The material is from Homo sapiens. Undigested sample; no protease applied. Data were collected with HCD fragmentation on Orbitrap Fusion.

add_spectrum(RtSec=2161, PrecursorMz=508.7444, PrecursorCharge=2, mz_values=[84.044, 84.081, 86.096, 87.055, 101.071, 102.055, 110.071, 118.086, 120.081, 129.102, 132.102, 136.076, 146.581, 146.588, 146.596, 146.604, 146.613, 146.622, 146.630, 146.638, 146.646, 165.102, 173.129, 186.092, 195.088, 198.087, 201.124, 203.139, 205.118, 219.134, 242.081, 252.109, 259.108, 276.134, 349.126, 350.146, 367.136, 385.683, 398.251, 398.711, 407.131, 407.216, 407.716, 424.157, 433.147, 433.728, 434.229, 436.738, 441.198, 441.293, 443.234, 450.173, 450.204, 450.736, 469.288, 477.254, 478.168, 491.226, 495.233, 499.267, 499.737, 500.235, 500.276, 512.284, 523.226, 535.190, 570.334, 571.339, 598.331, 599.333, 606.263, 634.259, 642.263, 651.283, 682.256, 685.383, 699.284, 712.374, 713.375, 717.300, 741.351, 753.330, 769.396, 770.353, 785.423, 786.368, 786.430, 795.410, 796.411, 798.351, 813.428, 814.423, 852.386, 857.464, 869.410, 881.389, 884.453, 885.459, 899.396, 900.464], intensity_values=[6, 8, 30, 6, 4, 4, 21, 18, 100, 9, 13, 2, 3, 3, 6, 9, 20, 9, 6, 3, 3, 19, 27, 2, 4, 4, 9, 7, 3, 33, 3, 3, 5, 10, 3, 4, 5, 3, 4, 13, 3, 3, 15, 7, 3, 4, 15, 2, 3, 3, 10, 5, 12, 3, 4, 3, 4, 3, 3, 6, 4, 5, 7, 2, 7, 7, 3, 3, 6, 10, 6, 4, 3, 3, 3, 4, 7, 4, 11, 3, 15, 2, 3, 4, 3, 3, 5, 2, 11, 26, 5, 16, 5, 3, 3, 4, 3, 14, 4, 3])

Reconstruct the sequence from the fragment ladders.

The precursor ion (m/z 508.7444, charge 2+) has a neutral mass of 1015.474 Da.

Here is the y series, read from the C-terminus and starting from water plus a proton (19.018):
y1 118.086: +99.068 = V
y2 219.134: +101.048 = T
y 512.284: +293.150 = maybe H + R; order not shown
y 741.351: +229.067 = maybe D + N; order not shown
y 869.410: +128.059 = Q
The last y ion falls 147.07 short of MH+, which corresponds to F

Stepping through the b ions from the N-terminus, beginning from a proton (1.007):
b2 276.134: +275.127 = maybe F + Q, or K + M(+15.99); order not shown
b 642.263: +366.129 = a gap (residues unknown)
b 699.284: +57.021 = G
b 798.351: +99.067 = V
b 899.396: +101.045 = T
From: last b ion; to: whole peptide (MH+ - H2O); difference: 99.07 = V

The complement of y 512.284 lies 137.06 from b 642.263: H

Reading, N- to C-terminus: FQ[gap 229.067]HGVTV (unresolved stretches are given as masses).

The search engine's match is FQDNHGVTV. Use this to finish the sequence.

DN weighs 229.070, for the gap of 229.067.
Total: 1015.472 Da calculated, 1015.474 Da from the precursor.

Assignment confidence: 0.99
Explained peaks:
ion	m/z
y1+	118.086
y2+	219.134
y5+	512.284
y7+	741.351
y8+	869.410
b2+	276.134
b5+	642.263
b6+	699.284
b6++	350.146
b7+	798.351
b8+	899.396
b8++	450.204
y2-H2O+	201.124
y8-NH3+	852.386
b2-NH3+	259.108
b6-NH3+	682.256
b8-H2O+	881.389
b8-H2O++	441.198
a7+	770.353
precursor-H2O++	499.737
precursor-NH3++	500.235
internal DNH	367.136
internal DNHG	424.157
immonium Q-NH3	84.044
immonium N	87.055
immonium Q	101.071
immonium H	110.071
immonium F	120.081
Probably co-isolated: RLQAENTAL [z=2] - y1+ 132.102, y2+ 203.139, b3+ 398.251, b4+ 469.288, b5+ 598.331, b6+ 712.374, b8+ 884.453